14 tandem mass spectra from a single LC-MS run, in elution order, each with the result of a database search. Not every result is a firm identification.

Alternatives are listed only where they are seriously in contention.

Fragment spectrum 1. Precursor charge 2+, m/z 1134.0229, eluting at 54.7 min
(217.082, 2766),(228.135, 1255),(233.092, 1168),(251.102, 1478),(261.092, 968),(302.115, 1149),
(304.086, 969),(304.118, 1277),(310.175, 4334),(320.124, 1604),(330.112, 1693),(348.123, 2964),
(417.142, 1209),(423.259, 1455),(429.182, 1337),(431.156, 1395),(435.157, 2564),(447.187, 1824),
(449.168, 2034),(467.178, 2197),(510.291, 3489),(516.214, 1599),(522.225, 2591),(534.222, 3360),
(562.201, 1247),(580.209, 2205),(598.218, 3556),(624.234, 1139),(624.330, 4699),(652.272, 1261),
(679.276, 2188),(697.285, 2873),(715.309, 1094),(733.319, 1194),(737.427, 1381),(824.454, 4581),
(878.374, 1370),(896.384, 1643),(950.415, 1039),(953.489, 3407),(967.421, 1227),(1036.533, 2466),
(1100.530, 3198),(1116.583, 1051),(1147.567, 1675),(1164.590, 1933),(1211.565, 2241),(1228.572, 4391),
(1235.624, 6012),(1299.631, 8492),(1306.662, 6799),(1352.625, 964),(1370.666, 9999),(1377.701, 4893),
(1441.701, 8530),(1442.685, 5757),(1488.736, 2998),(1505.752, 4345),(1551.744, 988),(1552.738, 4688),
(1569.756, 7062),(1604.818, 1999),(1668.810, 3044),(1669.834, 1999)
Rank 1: YSSEMVQAAAQM(ox)ESLNSLYK at M+1
Certainty: 0.99
Measured neutral mass: 2266.031 Da (M+1 peak)
Ion assignments:
internal-SE 217.082
internal-VQ 228.135
b2-H2O 233.092
b2 251.102
internal-EM 261.092
y2 310.175
b3-H2O 320.124
internal-SEM-H2O 330.112
internal-SEM 348.123
y3 423.259
internal-SSEM 435.157
internal-SEMV 447.187
b4-H2O 449.168
b4 467.178
y4 510.291
b5-H2O 580.209
b5 598.218
y5 624.330
b6-H2O 679.276
b6 697.285
y6 737.427
y7 824.454
b8-H2O 878.374
b8 896.384
y8 953.489
b9 967.421
y9-CH4SO 1036.533
y9 1100.530
y10-CH4SO 1164.590
y10-NH3 1211.565
y10 1228.572
y11-CH4SO 1235.624
y11 1299.631
y12-CH4SO 1306.662
y12 1370.666
y13-CH4SO 1377.701
y13 1441.701
y14-CH4SO 1505.752
y14-H2O 1551.744
y14-NH3 1552.738
y14 1569.756
y15-CH4SO 1604.818
y15 1668.810

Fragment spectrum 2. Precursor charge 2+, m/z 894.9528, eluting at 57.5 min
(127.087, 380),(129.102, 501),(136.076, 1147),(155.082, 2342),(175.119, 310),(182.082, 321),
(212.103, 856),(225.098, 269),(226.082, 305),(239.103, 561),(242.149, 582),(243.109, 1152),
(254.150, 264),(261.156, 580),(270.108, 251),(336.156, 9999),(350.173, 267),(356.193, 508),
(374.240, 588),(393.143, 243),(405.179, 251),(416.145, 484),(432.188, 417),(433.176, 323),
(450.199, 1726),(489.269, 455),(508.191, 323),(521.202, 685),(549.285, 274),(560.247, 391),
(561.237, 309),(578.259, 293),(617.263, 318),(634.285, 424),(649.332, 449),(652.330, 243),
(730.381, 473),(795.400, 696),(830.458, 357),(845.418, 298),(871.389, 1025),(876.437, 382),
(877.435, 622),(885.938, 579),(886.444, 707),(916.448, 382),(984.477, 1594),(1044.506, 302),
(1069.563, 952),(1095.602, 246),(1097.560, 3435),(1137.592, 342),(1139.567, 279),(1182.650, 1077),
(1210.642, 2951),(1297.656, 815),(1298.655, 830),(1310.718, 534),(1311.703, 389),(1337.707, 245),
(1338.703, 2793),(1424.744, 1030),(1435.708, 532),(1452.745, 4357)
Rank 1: DEINRNELLIQNPGY at M+1
Certainty: 0.99
Measured neutral mass: 1787.891 Da (M+1 peak)
Ion assignments:
internal-PG-CO 127.087
Imm-Y 136.076
internal-PG 155.082
y1 182.082
internal-NP 212.103
y2 239.103
internal-IQ 242.149
internal-QN 243.109
y3 336.156
internal-IQN 356.193
y4-H2O 432.188
y4-NH3 433.176
y4 450.199
b9²⁺ 549.285
y5 578.259
b14-NH3²⁺ 795.400
b7 871.389
parent-NH3²⁺ 885.938
parent-NH3²⁺ iso1 886.444
b8 984.477
a9 1069.563
b9 1097.560
a10 1182.650
b10 1210.642
b11 1338.703
a12 1424.744
b12-NH3 1435.708
b12 1452.745

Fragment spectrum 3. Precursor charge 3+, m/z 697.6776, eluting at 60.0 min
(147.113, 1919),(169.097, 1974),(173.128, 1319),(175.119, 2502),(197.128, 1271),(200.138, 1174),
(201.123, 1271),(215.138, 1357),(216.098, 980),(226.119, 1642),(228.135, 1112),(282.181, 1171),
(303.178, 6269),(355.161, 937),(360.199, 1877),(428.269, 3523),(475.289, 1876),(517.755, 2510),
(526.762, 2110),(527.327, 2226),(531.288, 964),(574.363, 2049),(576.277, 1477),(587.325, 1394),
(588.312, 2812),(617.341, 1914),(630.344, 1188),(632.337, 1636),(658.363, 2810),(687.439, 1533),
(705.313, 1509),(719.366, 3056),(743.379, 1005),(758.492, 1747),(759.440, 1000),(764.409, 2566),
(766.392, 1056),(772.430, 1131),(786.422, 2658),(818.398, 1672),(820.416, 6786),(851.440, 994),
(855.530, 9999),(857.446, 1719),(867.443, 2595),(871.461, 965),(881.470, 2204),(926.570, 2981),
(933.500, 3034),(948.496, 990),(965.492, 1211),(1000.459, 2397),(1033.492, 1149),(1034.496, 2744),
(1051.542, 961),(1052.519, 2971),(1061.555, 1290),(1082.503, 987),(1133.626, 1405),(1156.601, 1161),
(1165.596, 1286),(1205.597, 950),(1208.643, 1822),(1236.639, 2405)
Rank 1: LPTE(me)TEWEYAAQAQVGQR
Certainty: 0.15
Alternatives: LPTETE(me)WEYAAQAQVGQR (prob. 0.10); LPTETEWE(me)YAAQAQVGQR (prob. 0.10)
Localization is not certain.
Measured neutral mass: 2090.011 Da
Ion assignments (top candidate):
y1 175.119
y2 303.178
y3 360.199
y5 587.325
y6 658.363
y7 786.422
b8 1000.459

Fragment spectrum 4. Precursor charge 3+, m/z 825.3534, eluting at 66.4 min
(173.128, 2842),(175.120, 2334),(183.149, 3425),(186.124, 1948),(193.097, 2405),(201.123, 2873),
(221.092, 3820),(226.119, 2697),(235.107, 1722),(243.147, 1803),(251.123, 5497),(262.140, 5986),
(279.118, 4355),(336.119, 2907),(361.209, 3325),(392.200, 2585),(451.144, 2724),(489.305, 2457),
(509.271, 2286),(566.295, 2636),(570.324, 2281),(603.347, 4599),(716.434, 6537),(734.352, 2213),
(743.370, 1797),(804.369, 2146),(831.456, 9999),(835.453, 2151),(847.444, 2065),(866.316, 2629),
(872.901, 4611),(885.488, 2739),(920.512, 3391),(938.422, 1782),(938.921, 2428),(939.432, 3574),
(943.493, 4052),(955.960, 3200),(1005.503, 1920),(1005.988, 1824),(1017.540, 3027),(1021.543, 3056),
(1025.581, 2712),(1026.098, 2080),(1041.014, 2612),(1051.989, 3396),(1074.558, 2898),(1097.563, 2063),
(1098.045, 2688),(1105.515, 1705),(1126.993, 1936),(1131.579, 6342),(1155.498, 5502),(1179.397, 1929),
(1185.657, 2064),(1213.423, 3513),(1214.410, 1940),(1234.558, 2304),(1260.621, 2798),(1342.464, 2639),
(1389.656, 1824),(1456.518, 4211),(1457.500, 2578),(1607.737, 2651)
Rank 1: YGDDFMHSMEEGGWDLNKVDK at M+1
Certainty: 0.99
Measured neutral mass: 2473.038 Da (M+1 peak)
Ion assignments:
a2 193.097
b2 221.092
internal-NK 243.147
internal-FM-CO 251.123
y2 262.140
internal-FM 279.118
b3 336.119
y3 361.209
b4 451.144
y4 489.305
y8²⁺ 509.271
y10²⁺ 566.295
y5 603.347
y6 716.434
y14²⁺ 804.369
y7 831.456
b7 866.316
y15²⁺ 872.901
y16²⁺ 938.422
y16²⁺ iso1 938.921
y8 1017.540
y9 1074.558
y19²⁺ 1126.993
y10 1131.579
y20²⁺ 1155.498
b10 1213.423
y11 1260.621
b11 1342.464
y12 1389.656
b13 1456.518
y14 1607.737

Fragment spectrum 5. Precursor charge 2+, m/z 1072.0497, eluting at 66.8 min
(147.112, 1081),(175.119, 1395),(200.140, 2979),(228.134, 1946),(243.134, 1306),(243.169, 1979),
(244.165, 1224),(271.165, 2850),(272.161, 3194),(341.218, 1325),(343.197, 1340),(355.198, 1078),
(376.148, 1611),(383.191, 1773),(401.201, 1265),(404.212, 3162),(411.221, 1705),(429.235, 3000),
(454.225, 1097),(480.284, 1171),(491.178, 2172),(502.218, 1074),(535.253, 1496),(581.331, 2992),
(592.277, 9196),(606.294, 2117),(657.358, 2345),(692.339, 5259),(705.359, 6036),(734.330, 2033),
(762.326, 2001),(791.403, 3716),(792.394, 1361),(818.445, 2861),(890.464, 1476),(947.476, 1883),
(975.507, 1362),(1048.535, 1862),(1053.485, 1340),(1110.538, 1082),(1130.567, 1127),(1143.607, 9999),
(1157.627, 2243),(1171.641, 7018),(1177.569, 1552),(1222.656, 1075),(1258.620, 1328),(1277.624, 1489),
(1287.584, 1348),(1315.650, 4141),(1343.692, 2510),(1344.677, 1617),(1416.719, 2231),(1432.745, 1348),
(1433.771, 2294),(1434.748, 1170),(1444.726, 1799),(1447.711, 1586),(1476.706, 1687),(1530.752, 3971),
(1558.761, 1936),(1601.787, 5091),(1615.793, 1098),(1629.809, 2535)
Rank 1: no peptide assigned
Measured neutral mass: 2142.085 Da

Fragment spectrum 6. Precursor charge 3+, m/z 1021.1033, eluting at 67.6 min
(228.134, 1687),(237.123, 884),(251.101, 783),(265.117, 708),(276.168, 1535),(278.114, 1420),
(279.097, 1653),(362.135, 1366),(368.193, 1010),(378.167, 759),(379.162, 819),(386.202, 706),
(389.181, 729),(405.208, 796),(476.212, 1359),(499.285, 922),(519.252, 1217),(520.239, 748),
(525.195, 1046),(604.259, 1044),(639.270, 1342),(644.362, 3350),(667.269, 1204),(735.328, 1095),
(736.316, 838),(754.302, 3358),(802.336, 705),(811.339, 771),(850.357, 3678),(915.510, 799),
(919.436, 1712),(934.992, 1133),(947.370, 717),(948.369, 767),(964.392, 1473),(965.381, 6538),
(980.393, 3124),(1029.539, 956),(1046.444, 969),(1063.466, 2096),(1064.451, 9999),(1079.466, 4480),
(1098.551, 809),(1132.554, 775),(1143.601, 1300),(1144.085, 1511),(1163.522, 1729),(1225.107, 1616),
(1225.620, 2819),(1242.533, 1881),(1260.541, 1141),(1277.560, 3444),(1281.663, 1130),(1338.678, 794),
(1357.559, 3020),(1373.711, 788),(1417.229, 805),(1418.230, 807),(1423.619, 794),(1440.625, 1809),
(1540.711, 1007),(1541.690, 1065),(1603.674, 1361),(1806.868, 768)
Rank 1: SPYQYDPEVYDYTYNVVDN(deam)TDNETR
Certainty: 0.80
Alternatives: SPYQYDPEVYDYTYNVVDNTDN(deam)ETR (prob. 0.15)
Localization is not certain.
Measured neutral mass: 3060.288 Da
Ion assignments (top candidate):
internal-YT-CO 237.123
internal-YD-CO 251.101
internal-YT 265.117
y2 276.168
internal-YN 278.114
internal-YD 279.097
internal-VYD 378.167
internal-TYN 379.162
internal-PYQ 389.181
y3 405.208
b4 476.212
y4 519.252
internal-PEVYD 604.259
b5 639.270
internal-PYQYD 667.269
y6 735.328
b6 754.302
y7 850.357
y8-H2O 947.370
y8-H2O iso1 948.369
y8 965.381
b8 980.393
y9-H2O 1046.444
y9 1064.451
b9 1079.466
y10 1163.522
b10 1242.533
y11-NH3 1260.541
y11 1277.560
b11 1357.559
y12 1440.625
y13 1541.690
b13-H2O 1603.674

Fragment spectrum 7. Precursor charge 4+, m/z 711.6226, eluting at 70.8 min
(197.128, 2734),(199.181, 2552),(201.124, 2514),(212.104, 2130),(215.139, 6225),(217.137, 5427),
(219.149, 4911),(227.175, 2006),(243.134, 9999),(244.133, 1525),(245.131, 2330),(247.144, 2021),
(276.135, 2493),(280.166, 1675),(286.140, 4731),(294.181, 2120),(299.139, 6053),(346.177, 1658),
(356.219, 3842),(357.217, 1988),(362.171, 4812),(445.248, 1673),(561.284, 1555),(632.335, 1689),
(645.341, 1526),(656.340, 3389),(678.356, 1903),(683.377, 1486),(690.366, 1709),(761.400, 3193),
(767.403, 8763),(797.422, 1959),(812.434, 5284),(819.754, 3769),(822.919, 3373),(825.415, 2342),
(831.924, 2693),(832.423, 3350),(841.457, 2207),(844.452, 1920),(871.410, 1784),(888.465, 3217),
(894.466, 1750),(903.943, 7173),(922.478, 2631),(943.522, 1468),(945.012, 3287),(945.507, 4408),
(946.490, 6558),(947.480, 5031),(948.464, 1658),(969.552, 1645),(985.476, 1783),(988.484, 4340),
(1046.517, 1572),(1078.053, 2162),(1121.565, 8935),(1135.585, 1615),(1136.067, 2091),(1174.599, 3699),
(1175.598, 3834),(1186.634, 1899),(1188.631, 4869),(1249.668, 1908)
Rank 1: IMPVTFPNVGYGFAVKPQQETMLFK at M+1
Certainty: 0.75
Alternatives: IMPVTFPN(deam)VGYGFAVKPQQETMLFK (prob. 0.10)
Deamidation and a 13C precursor both add about 1 Da.
Measured neutral mass: 2842.461 Da (M+1 peak)
Ion assignments (top candidate):
a2 217.137
b2 245.131
y2 294.181
y9²⁺ 561.284
y14²⁺ 812.434
y16²⁺ 922.478
y9 1121.565
y10 1249.668

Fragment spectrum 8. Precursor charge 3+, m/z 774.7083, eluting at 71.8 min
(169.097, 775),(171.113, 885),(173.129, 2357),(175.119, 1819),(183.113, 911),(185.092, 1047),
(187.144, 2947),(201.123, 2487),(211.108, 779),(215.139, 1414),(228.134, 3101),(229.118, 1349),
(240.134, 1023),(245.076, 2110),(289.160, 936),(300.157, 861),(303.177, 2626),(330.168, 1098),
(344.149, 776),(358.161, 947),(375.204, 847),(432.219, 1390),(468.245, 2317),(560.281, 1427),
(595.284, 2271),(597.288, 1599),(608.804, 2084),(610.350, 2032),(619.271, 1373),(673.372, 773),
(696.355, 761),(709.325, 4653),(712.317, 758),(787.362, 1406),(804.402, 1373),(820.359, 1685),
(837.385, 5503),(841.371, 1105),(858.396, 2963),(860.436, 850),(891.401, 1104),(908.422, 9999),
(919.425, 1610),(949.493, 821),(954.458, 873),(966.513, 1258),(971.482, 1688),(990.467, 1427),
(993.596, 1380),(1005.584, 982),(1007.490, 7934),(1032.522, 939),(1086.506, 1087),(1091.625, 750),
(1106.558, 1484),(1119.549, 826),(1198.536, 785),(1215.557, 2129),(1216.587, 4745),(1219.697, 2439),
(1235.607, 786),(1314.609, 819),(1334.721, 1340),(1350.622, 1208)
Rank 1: LNFEDPAALDEVVAQNYEQR at M+1
Certainty: 0.99
Measured neutral mass: 2321.103 Da (M+1 peak)
Ion assignments:
internal-PA 169.097
internal-VA 171.113
y1 175.119
internal-LD-CO 201.123
b2-NH3 211.108
b2 228.134
internal-LD 229.118
internal-PAA 240.134
internal-ED 245.076
internal-ALD 300.157
y2 303.177
internal-LDE 358.161
b3 375.204
y3 432.219
internal-PAALD 468.245
y4 595.284
internal-PAALDE 597.288
b5 619.271
y5 709.325
b7 787.362
y6-NH3 820.359
y6 837.385
b8-NH3 841.371
b8 858.396
y7-NH3 891.401
y7 908.422
b9-NH3 954.458
b9 971.482
y8-NH3 990.467
y8 1007.490
b10 1086.506
y9 1106.558
b11-NH3 1198.536
b11 1215.557
y10 1235.607
b12 1314.609
y11 1350.622

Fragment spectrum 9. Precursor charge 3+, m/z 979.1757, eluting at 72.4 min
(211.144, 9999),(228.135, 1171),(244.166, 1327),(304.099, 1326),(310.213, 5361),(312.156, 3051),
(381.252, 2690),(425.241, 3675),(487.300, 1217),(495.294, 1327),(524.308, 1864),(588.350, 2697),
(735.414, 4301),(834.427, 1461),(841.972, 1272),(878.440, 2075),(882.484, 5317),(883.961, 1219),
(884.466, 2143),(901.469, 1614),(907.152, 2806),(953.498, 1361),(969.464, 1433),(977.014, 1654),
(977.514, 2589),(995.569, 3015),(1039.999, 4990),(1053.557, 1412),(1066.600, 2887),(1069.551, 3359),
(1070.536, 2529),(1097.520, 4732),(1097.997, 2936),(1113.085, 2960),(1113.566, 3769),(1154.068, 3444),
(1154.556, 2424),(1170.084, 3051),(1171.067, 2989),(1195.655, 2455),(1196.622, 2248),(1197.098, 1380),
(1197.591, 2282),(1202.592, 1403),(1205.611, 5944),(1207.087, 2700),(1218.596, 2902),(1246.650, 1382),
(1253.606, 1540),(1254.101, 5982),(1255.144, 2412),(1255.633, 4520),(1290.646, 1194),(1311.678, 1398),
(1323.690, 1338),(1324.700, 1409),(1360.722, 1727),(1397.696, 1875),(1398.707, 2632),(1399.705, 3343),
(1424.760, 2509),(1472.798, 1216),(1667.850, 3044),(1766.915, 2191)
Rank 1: DVPLVANSGQSVVNETQEALFFTSRPK at M+2
Certainty: 0.99
Measured neutral mass: 2934.505 Da (M+2 peak)
Ion assignments:
y2 244.166
internal-VPL 310.213
b3 312.156
internal-PLVA 381.252
b4 425.241
y4 487.300
internal-PLVAN 495.294
b5 524.308
y5 588.350
y6 735.414
y14²⁺ 834.427
y7 882.484
y15²⁺ 883.961
y15²⁺ iso1 884.466
y17²⁺ 977.014
y17²⁺ iso1 977.514
y8 995.569
y9 1066.600
y19²⁺ 1069.551
y20²⁺ 1113.085
y21²⁺ 1170.084
y10 1195.655
y22-NH3²⁺ 1197.098
y22-NH3²⁺ iso1 1197.591
y22²⁺ 1205.611
y23²⁺ 1255.144
y24²⁺ 1311.678
y12 1424.760
y14 1667.850
y15 1766.915

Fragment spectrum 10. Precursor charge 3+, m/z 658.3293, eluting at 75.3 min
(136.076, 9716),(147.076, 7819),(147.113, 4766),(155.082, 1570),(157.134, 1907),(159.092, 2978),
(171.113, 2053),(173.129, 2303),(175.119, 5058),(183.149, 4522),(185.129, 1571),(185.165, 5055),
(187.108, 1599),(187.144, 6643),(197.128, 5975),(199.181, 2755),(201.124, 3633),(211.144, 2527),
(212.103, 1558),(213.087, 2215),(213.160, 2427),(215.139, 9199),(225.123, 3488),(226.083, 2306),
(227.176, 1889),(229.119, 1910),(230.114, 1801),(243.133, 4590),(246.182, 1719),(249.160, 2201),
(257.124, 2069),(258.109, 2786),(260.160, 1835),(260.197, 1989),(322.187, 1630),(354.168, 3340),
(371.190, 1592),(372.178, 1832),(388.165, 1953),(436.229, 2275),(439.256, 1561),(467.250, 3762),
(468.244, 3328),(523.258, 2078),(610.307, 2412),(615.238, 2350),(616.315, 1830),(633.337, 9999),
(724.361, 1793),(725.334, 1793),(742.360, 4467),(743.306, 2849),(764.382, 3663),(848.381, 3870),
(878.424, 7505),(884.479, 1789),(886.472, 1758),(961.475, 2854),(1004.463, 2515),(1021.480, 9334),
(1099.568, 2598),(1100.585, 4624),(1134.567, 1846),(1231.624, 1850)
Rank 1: EIELE(me)NPLE(me)NMGAQMVK
Certainty: 0.90
Measured neutral mass: 1971.966 Da
Ion assignments:
y1 147.113
a2 215.139
b2-H2O 225.123
b2 243.133
y2 246.182
internal-GAQ 257.124
b3-H2O 354.168
b3 372.178
internal-MGAQ 388.165
b4-H2O 467.250
internal-LE(me)NP 468.244
b5-H2O 610.307
y11²⁺ 616.315
y6 633.337
b6-H2O 724.361
b6-NH3 725.334
b6 742.360
y7 764.382
y8 878.424
y9-NH3 1004.463
y9 1021.480
y10 1134.567
y11 1231.624

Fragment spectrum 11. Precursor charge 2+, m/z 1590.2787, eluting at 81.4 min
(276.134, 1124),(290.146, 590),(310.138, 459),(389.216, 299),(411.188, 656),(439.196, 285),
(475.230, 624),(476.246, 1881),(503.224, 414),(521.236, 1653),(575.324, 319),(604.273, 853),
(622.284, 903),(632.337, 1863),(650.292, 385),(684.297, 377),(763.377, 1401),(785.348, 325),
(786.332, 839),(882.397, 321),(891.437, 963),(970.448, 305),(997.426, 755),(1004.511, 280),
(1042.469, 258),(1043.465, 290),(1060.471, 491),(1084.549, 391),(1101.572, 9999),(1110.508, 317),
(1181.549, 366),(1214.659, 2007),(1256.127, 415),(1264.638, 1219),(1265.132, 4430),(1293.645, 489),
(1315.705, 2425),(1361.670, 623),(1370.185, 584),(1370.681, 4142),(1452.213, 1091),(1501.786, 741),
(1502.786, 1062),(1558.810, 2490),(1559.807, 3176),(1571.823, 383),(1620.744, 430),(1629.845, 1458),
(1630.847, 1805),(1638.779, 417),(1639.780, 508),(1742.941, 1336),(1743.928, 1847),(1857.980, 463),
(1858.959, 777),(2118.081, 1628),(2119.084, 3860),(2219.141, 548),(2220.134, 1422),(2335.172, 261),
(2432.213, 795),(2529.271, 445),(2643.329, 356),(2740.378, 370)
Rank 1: FQYPGGPPDTPYDLAGWTLPLQMGVSVDR at M+2
Certainty: 0.99
Measured neutral mass: 3178.543 Da (M+2 peak)
Ion assignments:
b2 276.134
y2 290.146
internal-PPD 310.138
y3 389.216
internal-PPDT 411.188
b3 439.196
y4 476.246
internal-PGGPPD 521.236
y5 575.324
y6 632.337
b6 650.292
y7 763.377
y8 891.437
y9 1004.511
b10-H2O 1042.469
b10-NH3 1043.465
b10 1060.471
y10-NH3 1084.549
y10 1101.572
y11 1214.659
y23-NH3²⁺ 1256.127
y23²⁺ 1264.638
y23²⁺ iso1 1265.132
y12 1315.705
y26-NH3²⁺ 1361.670
y26²⁺ 1370.185
y26²⁺ iso1 1370.681
y13 1501.786
y13 iso1 1502.786
y14 1558.810
y14 iso1 1559.807
y15 1629.845
y15 iso1 1630.847
y16 1742.941
y17 1857.980
y19 2118.081
y19 iso1 2119.084
y20 2219.141
y20 iso1 2220.134

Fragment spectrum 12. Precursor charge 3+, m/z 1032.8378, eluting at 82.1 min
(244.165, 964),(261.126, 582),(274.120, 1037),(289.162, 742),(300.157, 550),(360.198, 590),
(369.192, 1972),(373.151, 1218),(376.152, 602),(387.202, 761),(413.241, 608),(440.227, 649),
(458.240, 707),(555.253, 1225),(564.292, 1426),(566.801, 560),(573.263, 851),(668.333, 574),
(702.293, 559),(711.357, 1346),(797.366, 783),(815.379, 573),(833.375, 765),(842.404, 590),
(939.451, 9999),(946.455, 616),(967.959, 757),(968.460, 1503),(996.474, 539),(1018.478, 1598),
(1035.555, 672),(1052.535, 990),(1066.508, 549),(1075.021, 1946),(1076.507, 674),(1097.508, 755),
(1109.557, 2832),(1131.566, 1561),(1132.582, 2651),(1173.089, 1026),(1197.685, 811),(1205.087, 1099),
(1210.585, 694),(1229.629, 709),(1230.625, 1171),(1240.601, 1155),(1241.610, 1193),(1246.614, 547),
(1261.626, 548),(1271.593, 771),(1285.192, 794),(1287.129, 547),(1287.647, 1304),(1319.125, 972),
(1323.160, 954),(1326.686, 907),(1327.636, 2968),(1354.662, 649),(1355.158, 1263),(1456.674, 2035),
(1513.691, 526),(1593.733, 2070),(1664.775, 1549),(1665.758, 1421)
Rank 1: LSWADLM(ox)ILTGNVAHESMGLPMFGFAGGR at M+2
Certainty: 0.99
Measured neutral mass: 3095.492 Da (M+2 peak)
Ion assignments:
internal-LM(ox) 261.126
internal-SW 274.120
y3 289.162
internal-ADL 300.157
y4 360.198
b3-H2O 369.192
internal-WAD 373.151
internal-DLM(ox) 376.152
b3 387.202
b4-H2O 440.227
b4 458.240
b5-H2O 555.253
y6 564.292
b5 573.263
b6-H2O 668.333
y7 711.357
y15²⁺ 797.366
b7-H2O 815.379
b7 833.375
y8 842.404
y9 939.451
y19²⁺ 967.959
y19²⁺ iso1 968.460
y20²⁺ 1018.478
y10 1052.535
y21-NH3²⁺ 1066.508
y21²⁺ 1075.021
y11 1109.557
y22²⁺ 1131.566
y23-CH4SO²⁺ 1173.089
y23²⁺ 1205.087
y24-CH4SO²⁺ 1229.629
y12 1240.601
y12 iso1 1241.610
y24²⁺ 1261.626
y25-CH4SO²⁺ 1287.129
y25²⁺ 1319.125
y13 1327.636
y26²⁺ 1354.662
y26²⁺ iso1 1355.158
y14 1456.674
y15 1593.733
y16 1664.775

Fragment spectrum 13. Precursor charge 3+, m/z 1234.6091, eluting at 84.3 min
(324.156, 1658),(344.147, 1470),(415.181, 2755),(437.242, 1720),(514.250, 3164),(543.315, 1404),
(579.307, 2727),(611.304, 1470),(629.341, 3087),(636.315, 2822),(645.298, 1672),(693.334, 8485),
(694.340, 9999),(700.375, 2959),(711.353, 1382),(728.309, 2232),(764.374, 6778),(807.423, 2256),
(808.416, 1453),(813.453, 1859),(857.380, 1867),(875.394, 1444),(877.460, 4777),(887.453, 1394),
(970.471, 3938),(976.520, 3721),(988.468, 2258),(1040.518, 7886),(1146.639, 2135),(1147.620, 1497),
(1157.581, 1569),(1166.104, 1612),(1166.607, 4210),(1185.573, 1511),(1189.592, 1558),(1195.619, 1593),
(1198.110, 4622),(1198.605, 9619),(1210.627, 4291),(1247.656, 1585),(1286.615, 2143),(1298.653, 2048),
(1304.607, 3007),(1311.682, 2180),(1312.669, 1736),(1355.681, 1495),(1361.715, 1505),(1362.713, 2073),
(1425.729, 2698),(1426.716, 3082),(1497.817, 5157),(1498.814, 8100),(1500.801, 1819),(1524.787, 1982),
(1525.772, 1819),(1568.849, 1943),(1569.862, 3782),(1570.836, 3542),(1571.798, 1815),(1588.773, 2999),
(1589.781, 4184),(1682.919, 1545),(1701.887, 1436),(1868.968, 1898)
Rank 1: VEDAVMETLSQTPPELAADIYNTGIYLAGGGSM(ox)LR at M+3
Certainty: 0.98
Measured neutral mass: 3700.805 Da (M+3 peak)
Ion assignments:
internal-PPE 324.156
b3 344.147
b4 415.181
internal-PPEL 437.242
b5 514.250
y7-CH4SO 629.341
y6 636.315
b6 645.298
y7 693.334
y7 iso1 694.340
y8-CH4SO 700.375
y8 764.374
b8-H2O 857.380
b8 875.394
y9 877.460
b9-H2O 970.471
y10-CH4SO 976.520
b9 988.468
y10 1040.518
y23-CH4SO²⁺ 1166.104
y23-CH4SO²⁺ iso1 1166.607
y23-NH3²⁺ 1189.592
y23²⁺ 1198.110
y23²⁺ iso1 1198.605
y12 1210.627
b12-H2O 1286.615
b12 1304.607
y13 1311.682
y25²⁺ 1312.669
y14-CH4SO 1361.715
y14-CH4SO iso1 1362.713
y14 1425.729
y15-CH4SO 1524.787
y15 1588.773
y15 iso1 1589.781
y16 1701.887

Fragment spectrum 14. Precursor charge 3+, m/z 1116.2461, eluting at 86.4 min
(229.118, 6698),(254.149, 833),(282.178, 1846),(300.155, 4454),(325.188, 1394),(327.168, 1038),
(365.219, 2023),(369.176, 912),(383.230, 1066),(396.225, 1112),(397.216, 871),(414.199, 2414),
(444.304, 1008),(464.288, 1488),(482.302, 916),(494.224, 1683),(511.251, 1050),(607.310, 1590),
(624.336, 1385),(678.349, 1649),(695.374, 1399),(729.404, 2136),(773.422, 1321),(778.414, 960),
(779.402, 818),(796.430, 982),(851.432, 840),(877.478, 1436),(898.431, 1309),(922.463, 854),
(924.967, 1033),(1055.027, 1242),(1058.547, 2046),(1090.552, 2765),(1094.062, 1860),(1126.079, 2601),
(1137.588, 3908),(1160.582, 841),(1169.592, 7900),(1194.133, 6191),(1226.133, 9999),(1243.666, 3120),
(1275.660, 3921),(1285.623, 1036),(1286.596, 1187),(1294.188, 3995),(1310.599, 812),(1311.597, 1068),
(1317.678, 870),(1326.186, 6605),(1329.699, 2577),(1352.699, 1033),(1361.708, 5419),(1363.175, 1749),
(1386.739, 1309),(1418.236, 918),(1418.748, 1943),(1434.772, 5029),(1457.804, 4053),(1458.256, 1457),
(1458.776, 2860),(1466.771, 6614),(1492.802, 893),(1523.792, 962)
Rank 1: DIANPLATVLSAAM(ox)LFEDLELVTEAEEIRR at M+1
Certainty: 0.99
Measured neutral mass: 3345.716 Da (M+1 peak)
Ion assignments:
b2 229.118
b3 300.155
internal-NPL 325.188
internal-PLAT 383.230
internal-IANP 396.225
b4 414.199
y3 444.304
internal-PLATV 482.302
b5-NH3 494.224
b5 511.251
b6-NH3 607.310
b6 624.336
b7-NH3 678.349
b7 695.374
y12²⁺ 729.404
y6 773.422
b8-H2O 778.414
b8-NH3 779.402
b8 796.430
y14²⁺ 851.432
b9-H2O 877.478
y15²⁺ 924.967
y17²⁺ 1055.027
y18-CH4SO²⁺ 1058.547
y18²⁺ 1090.552
y19-CH4SO²⁺ 1094.062
y19²⁺ 1126.079
y20-CH4SO²⁺ 1137.588
y20-H2O²⁺ 1160.582
y20²⁺ 1169.592
y21-CH4SO²⁺ 1194.133
y21²⁺ 1226.133
y22-CH4SO²⁺ 1243.666
y22²⁺ 1275.660
y23-CH4SO²⁺ 1294.188
y23-NH3²⁺ 1317.678
y23²⁺ 1326.186
y24-CH4SO²⁺ 1329.699
y24-H2O²⁺ 1352.699
y24²⁺ 1361.708
y25²⁺ 1418.236
y25²⁺ iso1 1418.748
y26-CH4SO²⁺ 1434.772
y12 1457.804
y26-NH3²⁺ 1458.256
y26²⁺ 1466.771
y27²⁺ 1523.792

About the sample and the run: Species of origin: Maribacter sp. MAR_2009_72. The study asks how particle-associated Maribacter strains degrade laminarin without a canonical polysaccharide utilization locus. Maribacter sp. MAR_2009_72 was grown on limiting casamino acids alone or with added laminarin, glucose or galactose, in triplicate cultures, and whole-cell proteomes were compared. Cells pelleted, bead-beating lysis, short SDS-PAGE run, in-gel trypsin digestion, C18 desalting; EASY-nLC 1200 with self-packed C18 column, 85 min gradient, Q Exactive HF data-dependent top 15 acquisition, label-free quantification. Sample details: strain: MAR_2009_72 (DSM 29384); material: cells; medium: HaHa_100V with 0.3 g/L casamino acids; treatment: galactose; dose: 2 g/L; time: harvest at OD600 0.25. Digestion was done with trypsin. Instrument: Q Exactive HF, HCD.